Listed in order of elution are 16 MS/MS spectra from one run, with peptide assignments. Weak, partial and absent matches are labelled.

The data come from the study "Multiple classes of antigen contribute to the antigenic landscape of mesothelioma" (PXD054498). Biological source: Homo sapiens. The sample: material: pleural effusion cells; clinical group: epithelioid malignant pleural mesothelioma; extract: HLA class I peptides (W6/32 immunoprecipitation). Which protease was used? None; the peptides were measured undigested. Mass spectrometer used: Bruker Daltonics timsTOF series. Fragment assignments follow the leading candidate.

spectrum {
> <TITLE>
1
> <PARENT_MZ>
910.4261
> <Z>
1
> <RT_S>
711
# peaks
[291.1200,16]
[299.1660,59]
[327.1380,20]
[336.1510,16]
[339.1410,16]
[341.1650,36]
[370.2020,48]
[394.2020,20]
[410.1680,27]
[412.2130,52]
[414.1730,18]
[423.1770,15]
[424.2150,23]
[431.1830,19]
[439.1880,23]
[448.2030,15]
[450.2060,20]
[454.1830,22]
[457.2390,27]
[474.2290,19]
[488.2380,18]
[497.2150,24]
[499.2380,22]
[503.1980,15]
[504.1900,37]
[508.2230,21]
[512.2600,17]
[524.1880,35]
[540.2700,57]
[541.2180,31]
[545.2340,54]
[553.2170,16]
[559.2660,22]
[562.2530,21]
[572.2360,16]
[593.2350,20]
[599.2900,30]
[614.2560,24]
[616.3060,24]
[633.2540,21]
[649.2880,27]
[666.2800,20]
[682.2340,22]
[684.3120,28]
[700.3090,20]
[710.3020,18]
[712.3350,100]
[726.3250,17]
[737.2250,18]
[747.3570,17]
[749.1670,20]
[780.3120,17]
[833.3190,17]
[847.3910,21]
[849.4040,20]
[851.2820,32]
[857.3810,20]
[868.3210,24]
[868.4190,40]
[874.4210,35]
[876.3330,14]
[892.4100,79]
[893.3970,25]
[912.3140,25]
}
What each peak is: 454.1830 = y4, 541.2180 = y5, 299.1660 = b3, 370.2020 = b4, 457.2390 = b5, 524.1880 = y5-NH3, 540.2700 = b6-H2O, 712.3350 = b8-NH3, 892.4100 = p-H2O, 893.3970 = p-NH3
Proposed peptides: {"AINASTGNY": 0.99}
Formula: C38H59N11O15 | Bond coverage: 3 of 8 | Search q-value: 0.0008 | Order taken from the database: A1-N3, T6-Y9

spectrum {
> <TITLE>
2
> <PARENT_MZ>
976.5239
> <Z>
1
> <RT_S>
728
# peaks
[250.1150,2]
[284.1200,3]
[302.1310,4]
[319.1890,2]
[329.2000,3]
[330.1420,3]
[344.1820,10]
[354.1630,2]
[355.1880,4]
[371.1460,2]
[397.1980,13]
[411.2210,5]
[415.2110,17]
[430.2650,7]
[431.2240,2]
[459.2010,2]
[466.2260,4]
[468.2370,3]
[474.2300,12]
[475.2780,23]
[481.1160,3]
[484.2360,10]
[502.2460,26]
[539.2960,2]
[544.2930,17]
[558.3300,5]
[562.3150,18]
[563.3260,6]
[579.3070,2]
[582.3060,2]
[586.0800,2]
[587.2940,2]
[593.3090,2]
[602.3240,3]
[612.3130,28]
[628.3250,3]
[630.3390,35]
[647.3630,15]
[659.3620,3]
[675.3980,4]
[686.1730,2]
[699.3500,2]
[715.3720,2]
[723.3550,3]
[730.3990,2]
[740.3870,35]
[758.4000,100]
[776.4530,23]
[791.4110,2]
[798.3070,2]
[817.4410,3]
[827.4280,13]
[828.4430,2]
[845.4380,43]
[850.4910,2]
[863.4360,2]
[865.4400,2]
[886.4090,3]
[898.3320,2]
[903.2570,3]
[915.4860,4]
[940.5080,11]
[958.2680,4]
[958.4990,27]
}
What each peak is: 475.2780 = y4, 562.3150 = y5, 675.3980 = y6, 776.4530 = y7, 302.1310 = b3, 415.2110 = b4, 502.2460 = b5, 630.3390 = b6, 758.4000 = b7, 845.4380 = b8, 544.2930 = y5-H2O, 397.1980 = b4-H2O, 484.2360 = b5-H2O, 740.3870 = b7-H2O, 827.4280 = b8-H2O, 730.3990 = a7, 817.4410 = a8, 958.4990 = p-H2O, 344.1820 = int. ETL, 430.2650 = int. TLSK, 431.2240 = int. SKQS, 563.3260 = y5 isotope, 828.4430 = b8-H2O isotope
Proposed peptides: {"AETLSKQSI": 0.99}
Formula: C41H73N11O16 | Bond coverage: 7 of 8 | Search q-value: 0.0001 | Order taken from the database: A1-E2

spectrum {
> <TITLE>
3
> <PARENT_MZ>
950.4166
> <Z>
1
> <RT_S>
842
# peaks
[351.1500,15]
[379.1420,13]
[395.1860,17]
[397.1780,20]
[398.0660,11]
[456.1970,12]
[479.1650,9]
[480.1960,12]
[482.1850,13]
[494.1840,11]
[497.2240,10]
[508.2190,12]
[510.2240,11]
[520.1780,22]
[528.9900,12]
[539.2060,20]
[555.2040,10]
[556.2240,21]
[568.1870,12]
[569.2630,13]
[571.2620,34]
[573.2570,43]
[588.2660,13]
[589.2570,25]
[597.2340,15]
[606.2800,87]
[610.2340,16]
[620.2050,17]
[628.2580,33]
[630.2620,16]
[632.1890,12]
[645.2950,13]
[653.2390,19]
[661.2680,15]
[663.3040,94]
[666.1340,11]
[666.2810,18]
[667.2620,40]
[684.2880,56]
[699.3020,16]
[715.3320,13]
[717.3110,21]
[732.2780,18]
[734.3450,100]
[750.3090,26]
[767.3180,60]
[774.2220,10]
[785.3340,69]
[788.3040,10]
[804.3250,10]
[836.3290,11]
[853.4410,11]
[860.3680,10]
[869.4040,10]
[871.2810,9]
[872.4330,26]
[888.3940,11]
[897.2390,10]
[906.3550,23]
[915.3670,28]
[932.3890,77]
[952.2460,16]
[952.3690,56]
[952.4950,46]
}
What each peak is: 395.1860 = y3, 606.2800 = y5, 663.3040 = y6, 734.3450 = y7, 556.2240 = b6, 684.2880 = b7, 785.3340 = b8, 588.2660 = y5-H2O, 589.2570 = y5-NH3, 645.2950 = y6-H2O, 717.3110 = y7-NH3, 539.2060 = b6-NH3, 666.2810 = b7-H2O, 667.2620 = b7-NH3, 767.3180 = b8-H2O, 932.3890 = p-H2O, 397.1780 = int. GPNQ
Proposed peptides: {"SEAGPNQTF": 0.99}
Formula: C40H59N11O16 | Bond coverage: 6 of 8 | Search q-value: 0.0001 | Order taken from the database: S1-E2, P5-N6

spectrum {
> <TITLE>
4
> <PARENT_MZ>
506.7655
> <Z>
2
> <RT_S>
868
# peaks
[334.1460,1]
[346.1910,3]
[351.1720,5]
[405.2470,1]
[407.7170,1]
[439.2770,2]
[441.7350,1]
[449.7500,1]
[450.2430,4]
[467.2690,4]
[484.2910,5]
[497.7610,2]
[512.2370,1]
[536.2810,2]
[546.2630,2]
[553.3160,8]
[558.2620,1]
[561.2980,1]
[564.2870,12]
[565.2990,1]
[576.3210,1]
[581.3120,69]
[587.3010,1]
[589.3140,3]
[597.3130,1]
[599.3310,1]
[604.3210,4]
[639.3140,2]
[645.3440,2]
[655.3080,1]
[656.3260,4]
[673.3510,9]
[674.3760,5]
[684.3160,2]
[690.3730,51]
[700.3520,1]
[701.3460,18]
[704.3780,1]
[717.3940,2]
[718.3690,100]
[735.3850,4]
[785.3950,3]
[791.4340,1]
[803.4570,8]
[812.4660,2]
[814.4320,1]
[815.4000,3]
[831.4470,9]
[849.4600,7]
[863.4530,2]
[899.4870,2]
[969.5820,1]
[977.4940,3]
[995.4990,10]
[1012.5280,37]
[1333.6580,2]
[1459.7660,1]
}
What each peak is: 546.2630 = y4, 449.7500 = y7^2, 467.2690 = b4, 581.3120 = b5, 718.3690 = b6, 831.4470 = b7, 351.1720 = b3-NH3, 450.2430 = b4-NH3, 564.2870 = b5-NH3, 700.3520 = b6-H2O, 701.3460 = b6-NH3, 814.4320 = b7-NH3, 407.7170 = b7-NH3^2, 439.2770 = a4, 553.3160 = a5, 690.3730 = a6, 803.4570 = a7, 497.7610 = p-H2O^2, 1012.5280 = p, 604.3210 = int. PRVNH, 565.2990 = b5-NH3 isotope
Proposed peptides: {"NPRVNHLY": 0.99}
Formula: C45H69N15O12 | Bond coverage: 5 of 7 | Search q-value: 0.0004 | Order taken from the database: P2-V4

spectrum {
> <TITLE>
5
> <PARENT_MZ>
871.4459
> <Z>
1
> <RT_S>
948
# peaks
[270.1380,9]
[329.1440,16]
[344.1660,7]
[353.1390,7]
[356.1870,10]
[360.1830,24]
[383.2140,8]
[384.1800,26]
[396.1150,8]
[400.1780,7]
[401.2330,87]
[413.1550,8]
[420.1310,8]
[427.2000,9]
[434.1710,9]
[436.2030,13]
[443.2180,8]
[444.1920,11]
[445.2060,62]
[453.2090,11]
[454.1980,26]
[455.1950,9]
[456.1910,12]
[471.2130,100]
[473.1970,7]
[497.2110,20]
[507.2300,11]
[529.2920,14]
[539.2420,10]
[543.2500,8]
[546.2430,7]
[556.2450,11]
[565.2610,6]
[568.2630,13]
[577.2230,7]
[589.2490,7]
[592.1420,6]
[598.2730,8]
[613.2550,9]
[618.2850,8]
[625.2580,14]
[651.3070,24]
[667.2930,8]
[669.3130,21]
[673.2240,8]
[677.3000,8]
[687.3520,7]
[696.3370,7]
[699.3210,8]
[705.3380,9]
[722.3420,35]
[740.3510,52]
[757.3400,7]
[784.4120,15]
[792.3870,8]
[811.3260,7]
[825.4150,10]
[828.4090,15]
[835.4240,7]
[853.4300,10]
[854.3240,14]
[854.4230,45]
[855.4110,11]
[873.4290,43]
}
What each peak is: 401.2330 = y4, 529.2920 = y5, 687.3520 = y7, 784.4120 = y8, 471.2130 = b5, 568.2630 = b6, 669.3130 = b7, 740.3510 = b8, 453.2090 = b5-H2O, 651.3070 = b7-H2O, 722.3420 = b8-H2O, 443.2180 = a5, 853.4300 = p-H2O, 854.4230 = p-NH3, 270.1380 = int. PTA, 384.1800 = int. PTGQ
Proposed peptides: {"SPTGQPTAL": 0.75, "NALGDPTAL": 0.25}
Different peptides fit this precursor.

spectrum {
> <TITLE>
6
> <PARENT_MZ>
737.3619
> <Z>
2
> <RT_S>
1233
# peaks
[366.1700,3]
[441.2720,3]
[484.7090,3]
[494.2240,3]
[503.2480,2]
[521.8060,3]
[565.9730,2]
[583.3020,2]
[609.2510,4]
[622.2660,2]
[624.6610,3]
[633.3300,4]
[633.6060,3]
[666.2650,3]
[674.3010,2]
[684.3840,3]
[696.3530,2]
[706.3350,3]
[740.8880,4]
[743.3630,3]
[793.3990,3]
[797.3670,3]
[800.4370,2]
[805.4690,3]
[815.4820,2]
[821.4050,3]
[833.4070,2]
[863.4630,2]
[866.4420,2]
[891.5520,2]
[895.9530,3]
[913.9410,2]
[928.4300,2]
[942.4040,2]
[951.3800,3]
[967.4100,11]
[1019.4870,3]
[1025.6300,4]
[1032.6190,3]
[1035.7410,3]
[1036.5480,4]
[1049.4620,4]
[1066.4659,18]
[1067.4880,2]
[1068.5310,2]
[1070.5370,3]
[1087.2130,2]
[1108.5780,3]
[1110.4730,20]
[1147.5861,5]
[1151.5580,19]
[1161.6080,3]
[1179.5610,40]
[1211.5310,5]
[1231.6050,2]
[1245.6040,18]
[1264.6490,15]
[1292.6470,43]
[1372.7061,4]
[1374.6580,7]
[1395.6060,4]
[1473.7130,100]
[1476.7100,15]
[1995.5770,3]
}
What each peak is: 1108.5780 = y9, 1245.6040 = y10, 1374.6580 = y11, 366.1700 = b3, 494.2240 = b4, 609.2510 = b5, 967.4100 = b8, 1066.4659 = b9, 1179.5610 = b10, 1292.6470 = b11, 1049.4620 = b9-NH3, 1151.5580 = a10, 1264.6490 = a11, 1473.7130 = p
Proposed peptides: {"VEHQDDDKVLIY": 0.99}
Formula: C65H100N16O23 | Bond coverage: 9 of 11 | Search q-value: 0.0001 | Order taken from the database: D6-K8

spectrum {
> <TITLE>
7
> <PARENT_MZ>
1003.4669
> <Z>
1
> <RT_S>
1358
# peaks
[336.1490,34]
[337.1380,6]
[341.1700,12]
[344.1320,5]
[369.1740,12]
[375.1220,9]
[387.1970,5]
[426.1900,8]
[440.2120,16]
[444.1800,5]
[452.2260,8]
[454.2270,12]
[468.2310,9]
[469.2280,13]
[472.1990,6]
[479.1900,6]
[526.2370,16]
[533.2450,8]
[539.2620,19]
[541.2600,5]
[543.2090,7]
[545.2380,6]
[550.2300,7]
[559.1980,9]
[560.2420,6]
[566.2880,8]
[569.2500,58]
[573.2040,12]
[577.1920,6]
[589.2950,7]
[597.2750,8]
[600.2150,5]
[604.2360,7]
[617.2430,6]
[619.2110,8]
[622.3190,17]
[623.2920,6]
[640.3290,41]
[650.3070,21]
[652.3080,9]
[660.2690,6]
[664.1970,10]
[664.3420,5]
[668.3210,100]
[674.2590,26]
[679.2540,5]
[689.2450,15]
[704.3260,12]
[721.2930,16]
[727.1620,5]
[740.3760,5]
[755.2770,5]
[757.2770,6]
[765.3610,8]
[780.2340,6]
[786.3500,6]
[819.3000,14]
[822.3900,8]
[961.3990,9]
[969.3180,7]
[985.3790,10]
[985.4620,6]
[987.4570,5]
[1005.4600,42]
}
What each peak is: 336.1490 = y3, 589.2950 = y6, 704.3260 = y7, 472.1990 = b5, 569.2500 = b6, 668.3210 = b7, 765.3610 = b8, 822.3900 = b9, 650.3070 = b7-H2O, 541.2600 = a6, 640.3290 = a7, 985.4620 = p-H2O, 369.1740 = int. VDGP
Proposed peptides: {"AEVDGPVPGY": 0.99}
Formula: C45H66N10O16 | Bond coverage: 7 of 9 | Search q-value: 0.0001 | Order taken from the database: A1-V3

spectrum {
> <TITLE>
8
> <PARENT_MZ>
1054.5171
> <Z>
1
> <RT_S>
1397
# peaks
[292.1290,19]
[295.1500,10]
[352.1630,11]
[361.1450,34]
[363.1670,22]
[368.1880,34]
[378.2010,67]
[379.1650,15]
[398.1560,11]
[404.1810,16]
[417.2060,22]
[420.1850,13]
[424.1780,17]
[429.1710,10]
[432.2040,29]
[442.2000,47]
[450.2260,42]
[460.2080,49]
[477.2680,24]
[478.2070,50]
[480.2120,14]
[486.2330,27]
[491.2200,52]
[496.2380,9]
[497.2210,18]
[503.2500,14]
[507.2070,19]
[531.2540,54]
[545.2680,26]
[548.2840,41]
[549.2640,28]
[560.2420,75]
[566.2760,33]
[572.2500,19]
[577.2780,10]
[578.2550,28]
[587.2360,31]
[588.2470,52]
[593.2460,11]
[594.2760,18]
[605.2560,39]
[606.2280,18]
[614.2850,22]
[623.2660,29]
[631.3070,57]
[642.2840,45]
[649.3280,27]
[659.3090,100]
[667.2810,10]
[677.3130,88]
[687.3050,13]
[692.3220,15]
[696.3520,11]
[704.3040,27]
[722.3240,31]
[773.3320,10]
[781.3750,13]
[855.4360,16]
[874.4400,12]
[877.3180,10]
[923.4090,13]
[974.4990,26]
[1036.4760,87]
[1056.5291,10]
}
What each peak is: 378.2010 = y3, 477.2680 = y4, 855.4360 = y7, 363.1670 = b3, 491.2200 = b4, 578.2550 = b5, 677.3130 = b6, 560.2420 = b5-H2O, 659.3090 = b6-H2O, 649.3280 = a6, 1036.4760 = p-H2O, 361.1450 = int. YQS-H2O, 379.1650 = int. YQS, 420.1850 = int. QYQ
Proposed peptides: {"AQYQSVPVY": 0.99}
Formula: C49H71N11O15 | Bond coverage: 5 of 8 | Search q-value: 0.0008 | Order taken from the database: A1-Q2, P7-Y9

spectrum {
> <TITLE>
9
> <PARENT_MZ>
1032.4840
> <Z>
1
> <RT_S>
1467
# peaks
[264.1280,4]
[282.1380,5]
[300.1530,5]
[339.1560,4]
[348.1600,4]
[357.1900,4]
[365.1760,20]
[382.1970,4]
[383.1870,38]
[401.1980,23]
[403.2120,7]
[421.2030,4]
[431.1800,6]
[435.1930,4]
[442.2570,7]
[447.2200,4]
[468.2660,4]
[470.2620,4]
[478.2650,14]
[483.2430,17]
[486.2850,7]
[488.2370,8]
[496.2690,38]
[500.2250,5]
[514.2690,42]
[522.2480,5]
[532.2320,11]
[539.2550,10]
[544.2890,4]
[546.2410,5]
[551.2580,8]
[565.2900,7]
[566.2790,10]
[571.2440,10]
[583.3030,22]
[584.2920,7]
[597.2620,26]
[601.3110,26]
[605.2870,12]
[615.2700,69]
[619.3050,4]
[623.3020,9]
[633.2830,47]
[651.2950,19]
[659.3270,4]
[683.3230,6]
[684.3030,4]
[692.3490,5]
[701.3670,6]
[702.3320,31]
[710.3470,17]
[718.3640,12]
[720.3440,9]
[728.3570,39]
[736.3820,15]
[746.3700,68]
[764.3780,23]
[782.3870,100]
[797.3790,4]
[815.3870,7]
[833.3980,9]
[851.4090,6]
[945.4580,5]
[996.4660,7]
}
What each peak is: 382.1970 = y3, 483.2430 = y4, 584.2920 = y5, 782.3870 = y7, 945.4580 = y8, 348.1600 = b3, 651.2950 = b6, 764.3780 = b7, 851.4090 = b8, 566.2790 = y5-H2O, 532.2320 = b5-H2O, 633.2830 = b6-H2O, 746.3700 = b7-H2O, 833.3980 = b8-H2O, 623.3020 = a6, 736.3820 = a7, 300.1530 = int. PTT, 401.1980 = int. PTTT, 403.2120 = int. TTIS, 601.3110 = int. PTTTIS
Proposed peptides: {"SYPTTTISY": 0.99}
Formula: C47H69N9O17 | Bond coverage: 8 of 8 | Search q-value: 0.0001 | Order taken from the database: none

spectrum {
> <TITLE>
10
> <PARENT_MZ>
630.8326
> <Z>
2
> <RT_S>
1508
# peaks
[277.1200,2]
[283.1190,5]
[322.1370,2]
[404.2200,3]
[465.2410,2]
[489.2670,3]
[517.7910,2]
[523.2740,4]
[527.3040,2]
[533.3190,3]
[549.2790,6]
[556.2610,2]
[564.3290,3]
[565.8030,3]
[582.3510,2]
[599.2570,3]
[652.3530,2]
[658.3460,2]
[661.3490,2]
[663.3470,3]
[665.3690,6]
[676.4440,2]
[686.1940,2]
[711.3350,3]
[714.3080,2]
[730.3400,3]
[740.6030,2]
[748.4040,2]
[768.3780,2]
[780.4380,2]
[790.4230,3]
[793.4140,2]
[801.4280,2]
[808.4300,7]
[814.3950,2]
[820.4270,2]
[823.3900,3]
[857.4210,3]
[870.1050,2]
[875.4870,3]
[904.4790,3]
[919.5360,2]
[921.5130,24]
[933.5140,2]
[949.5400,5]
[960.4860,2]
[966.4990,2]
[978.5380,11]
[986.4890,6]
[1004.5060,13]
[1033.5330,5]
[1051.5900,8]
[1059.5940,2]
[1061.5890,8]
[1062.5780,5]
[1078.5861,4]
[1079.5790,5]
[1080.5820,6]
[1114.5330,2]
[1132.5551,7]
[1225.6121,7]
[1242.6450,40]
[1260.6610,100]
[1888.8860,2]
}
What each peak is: 283.1190 = y2, 857.4210 = y7, 1004.5060 = y8, 1132.5551 = y9, 404.2200 = b3, 661.3490 = b5, 808.4300 = b6, 921.5130 = b7, 978.5380 = b8, 1079.5790 = b9, 322.1370 = y3-H2O, 711.3350 = y6-H2O, 986.4890 = y8-H2O, 1114.5330 = y9-H2O, 790.4230 = b6-H2O, 904.4790 = b7-NH3, 960.4860 = b8-H2O, 1061.5890 = b9-H2O, 1062.5780 = b9-NH3, 780.4380 = a6, 1051.5900 = a9, 1260.6610 = p, 1080.5820 = b9 isotope
Proposed peptides: {"KQFKEFLGTY": 0.99}
Formula: C61H89N13O16 | Bond coverage: 8 of 9 | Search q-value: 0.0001 | Order taken from the database: K4-E5

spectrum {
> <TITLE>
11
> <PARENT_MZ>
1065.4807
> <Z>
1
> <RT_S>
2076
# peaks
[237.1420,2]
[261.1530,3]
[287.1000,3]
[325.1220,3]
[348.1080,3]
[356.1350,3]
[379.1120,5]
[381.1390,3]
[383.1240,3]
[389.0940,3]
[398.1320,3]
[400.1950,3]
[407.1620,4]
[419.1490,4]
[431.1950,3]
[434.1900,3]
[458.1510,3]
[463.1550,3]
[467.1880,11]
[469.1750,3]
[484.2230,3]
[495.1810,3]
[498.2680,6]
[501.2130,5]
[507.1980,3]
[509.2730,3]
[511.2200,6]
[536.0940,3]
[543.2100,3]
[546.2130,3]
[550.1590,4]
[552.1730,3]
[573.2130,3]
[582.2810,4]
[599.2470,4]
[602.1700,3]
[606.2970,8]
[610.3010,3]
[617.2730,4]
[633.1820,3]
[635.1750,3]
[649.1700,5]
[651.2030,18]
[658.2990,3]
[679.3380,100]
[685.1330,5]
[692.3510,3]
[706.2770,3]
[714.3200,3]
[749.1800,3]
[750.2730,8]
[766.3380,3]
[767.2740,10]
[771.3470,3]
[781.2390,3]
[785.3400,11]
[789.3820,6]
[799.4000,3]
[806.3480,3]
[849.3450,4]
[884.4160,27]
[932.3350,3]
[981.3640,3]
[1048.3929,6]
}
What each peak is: 582.2810 = y5, 679.3380 = y6, 484.2230 = b4, 785.3400 = b7, 884.4160 = b8, 467.1880 = b4-NH3, 498.2680 = int. PPFGV
Proposed peptides: {"EEQPPFGVY": 0.75}

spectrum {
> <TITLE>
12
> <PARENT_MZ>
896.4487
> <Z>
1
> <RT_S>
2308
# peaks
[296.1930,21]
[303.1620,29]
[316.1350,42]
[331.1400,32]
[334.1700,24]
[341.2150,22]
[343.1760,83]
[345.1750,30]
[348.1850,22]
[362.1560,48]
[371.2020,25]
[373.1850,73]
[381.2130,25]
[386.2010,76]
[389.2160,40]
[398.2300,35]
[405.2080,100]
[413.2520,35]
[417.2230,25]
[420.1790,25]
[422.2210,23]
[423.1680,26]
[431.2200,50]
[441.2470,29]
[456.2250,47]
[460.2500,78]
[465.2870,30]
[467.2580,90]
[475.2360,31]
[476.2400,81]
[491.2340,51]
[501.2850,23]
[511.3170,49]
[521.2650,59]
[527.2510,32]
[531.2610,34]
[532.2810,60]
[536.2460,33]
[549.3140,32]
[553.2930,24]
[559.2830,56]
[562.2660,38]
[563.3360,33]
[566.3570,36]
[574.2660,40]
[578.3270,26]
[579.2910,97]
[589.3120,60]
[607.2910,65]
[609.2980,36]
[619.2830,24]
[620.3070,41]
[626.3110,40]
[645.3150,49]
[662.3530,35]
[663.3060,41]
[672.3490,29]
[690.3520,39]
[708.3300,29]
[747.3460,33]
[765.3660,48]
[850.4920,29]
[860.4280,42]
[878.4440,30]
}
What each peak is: 662.3530 = y7, 348.1850 = b3, 405.2080 = b4, 536.2460 = b5, 607.2910 = b6, 708.3300 = b7, 765.3660 = b8, 531.2610 = y6-H2O, 690.3520 = b7-H2O, 747.3460 = b8-H2O, 579.2910 = a6, 878.4440 = p-H2O
Proposed peptides: {"AYLGMATGI": 0.99}
Formula: C40H65N9O12S | Bond coverage: 7 of 8 | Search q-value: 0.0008 | Order taken from the database: A1-Y2

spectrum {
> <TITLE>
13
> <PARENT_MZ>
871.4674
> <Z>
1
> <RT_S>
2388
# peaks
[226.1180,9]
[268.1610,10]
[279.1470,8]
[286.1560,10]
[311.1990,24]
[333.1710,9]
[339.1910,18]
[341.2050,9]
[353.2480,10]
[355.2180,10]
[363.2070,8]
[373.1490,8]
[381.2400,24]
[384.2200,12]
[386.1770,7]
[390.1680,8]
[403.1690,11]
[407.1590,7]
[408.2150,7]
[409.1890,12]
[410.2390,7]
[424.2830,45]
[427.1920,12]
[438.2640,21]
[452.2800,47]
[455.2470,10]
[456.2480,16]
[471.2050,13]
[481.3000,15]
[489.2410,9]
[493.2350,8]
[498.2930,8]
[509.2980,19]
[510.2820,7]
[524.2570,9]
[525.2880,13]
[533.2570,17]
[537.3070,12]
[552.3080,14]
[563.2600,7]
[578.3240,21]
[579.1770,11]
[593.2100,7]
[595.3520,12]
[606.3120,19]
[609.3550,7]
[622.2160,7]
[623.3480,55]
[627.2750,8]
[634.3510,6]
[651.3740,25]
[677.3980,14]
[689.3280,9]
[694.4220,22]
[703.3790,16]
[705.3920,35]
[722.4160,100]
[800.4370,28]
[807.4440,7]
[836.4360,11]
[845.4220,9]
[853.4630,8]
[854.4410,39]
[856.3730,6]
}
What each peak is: 533.2570 = y5, 703.3790 = y7, 800.4370 = y8, 226.1180 = b3, 339.1910 = b4, 452.2800 = b5, 509.2980 = b6, 623.3480 = b7, 722.4160 = b8, 403.1690 = y4-NH3, 606.3120 = b7-NH3, 705.3920 = b8-NH3, 424.2830 = a5, 595.3520 = a7, 694.4220 = a8, 853.4630 = p-H2O, 854.4410 = p-NH3, 268.1610 = int. PGL, 384.2200 = int. IGNV, 438.2640 = int. PGLIG, 552.3080 = int. PGLIGN
Proposed peptides: {"APGLIGNVM": 0.99}
Formula: C38H66N10O11S | Bond coverage: 8 of 8 | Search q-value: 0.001 | Order taken from the database: none

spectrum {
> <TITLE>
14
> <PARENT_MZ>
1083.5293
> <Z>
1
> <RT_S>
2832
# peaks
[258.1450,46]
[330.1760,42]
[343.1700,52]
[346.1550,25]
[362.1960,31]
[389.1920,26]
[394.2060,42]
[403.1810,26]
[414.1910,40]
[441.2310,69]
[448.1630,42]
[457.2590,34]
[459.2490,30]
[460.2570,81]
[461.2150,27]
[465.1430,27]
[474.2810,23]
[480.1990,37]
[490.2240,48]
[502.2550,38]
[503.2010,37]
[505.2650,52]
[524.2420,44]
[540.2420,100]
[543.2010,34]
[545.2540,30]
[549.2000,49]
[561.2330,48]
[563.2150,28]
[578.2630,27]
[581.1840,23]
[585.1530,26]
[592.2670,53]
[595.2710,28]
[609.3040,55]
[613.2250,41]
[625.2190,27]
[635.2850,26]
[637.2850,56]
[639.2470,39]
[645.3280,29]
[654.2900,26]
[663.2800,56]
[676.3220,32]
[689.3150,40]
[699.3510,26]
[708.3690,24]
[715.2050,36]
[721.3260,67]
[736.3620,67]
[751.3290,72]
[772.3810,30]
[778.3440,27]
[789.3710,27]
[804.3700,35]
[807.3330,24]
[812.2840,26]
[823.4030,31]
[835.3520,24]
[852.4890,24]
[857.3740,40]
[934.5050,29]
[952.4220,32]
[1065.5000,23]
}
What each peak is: 789.3710 = y7, 394.2060 = b3, 637.2850 = b5, 736.3620 = b6, 823.4030 = b7, 952.4220 = b8, 772.3810 = y7-NH3, 708.3690 = a6, 1065.5000 = p-H2O
Proposed peptides: {"FFVENVSEL": 0.90}
Formula: C51H74N10O16 | Bond coverage: 6 of 8 | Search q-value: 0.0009 | Order taken from the database: E4-N5

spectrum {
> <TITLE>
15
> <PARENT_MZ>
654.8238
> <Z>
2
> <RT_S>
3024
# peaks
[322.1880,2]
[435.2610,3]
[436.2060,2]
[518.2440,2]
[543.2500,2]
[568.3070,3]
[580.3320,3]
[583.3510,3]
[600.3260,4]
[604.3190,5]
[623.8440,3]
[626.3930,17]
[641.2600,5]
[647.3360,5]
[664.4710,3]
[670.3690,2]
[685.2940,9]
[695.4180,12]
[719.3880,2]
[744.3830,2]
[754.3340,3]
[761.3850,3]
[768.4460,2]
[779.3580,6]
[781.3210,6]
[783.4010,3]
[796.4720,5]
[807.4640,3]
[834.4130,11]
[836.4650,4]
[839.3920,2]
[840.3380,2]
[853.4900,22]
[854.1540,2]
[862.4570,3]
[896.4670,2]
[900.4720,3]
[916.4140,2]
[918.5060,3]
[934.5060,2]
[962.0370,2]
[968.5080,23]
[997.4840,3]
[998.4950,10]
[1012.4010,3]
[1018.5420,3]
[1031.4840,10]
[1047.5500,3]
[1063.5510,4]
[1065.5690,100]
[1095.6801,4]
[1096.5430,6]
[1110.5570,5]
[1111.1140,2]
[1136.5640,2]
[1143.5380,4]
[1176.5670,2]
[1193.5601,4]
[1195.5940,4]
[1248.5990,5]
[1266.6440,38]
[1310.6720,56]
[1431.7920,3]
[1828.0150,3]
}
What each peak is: 322.1880 = y2, 435.2610 = y3, 695.4180 = y5, 796.4720 = y6, 853.4900 = y7, 968.5080 = y8, 1065.5690 = y9, 1143.5380 = b10, 836.4650 = y7-NH3, 1047.5500 = y9-H2O, 1176.5670 = y10-H2O
Proposed peptides: {"NEPDGTFLLRF": 0.99}
Formula: C60H89N15O18 | Bond coverage: 8 of 10 | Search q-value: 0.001 | Order taken from the database: N1-E2, F7-L8

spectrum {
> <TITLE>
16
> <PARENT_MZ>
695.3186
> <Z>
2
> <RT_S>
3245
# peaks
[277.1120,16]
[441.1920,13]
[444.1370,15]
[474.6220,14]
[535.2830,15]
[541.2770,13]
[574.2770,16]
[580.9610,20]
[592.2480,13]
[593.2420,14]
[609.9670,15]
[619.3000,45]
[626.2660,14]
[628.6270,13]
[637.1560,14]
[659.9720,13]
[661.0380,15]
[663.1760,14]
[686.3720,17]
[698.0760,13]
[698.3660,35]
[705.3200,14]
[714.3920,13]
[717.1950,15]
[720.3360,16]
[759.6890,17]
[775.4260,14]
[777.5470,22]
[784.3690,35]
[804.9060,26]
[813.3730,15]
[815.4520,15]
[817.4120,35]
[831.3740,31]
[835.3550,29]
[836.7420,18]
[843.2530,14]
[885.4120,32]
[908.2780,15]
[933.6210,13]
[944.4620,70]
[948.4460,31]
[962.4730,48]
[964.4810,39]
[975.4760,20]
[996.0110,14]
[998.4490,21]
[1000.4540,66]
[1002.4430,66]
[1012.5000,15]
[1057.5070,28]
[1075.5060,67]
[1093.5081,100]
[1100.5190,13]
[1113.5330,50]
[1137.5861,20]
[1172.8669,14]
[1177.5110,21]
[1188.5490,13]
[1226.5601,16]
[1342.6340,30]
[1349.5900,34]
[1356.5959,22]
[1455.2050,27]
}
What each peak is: 784.3690 = y6, 885.4120 = y7, 1000.4540 = y8, 1113.5330 = y9, 277.1120 = b2, 962.4730 = b8, 1093.5081 = b9, 831.3740 = b7-H2O, 944.4620 = b8-H2O, 1075.5060 = b9-H2O
Proposed peptides: {"EFLDTKDLMMF": 0.99}
Formula: C63H96N12O19S2 | Bond coverage: 6 of 10 | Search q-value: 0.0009 | Order taken from the database: E1-F2, K6-L8, M10-F11